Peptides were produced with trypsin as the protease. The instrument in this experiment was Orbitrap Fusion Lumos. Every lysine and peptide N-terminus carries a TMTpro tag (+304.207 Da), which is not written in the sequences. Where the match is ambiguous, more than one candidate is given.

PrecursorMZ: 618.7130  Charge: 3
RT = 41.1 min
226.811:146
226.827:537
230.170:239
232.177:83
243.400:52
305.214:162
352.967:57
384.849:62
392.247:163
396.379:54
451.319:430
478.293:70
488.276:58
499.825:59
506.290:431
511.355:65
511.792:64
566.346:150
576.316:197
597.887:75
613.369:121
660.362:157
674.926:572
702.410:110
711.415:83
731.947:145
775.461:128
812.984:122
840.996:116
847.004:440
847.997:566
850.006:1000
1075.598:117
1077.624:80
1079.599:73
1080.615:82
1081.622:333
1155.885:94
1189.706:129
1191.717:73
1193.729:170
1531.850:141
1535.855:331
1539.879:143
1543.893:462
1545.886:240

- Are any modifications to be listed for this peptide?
  No modifications to list.

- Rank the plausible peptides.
  SNPGPVKDK
Match probability: 99%

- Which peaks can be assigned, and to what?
  tag ion 305.214, b1 392.247, y1 451.319, a2 478.293, b2-H2O 488.276, y3++ 499.825, b2 506.290, y2 566.346, y5++ 597.887, b4 660.362, y7++ 674.926, b8++ 702.410, y8++ 731.947

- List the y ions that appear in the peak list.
  y1, y2, y3, y5, y7 and y8.

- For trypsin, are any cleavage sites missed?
  1 missed, following K7.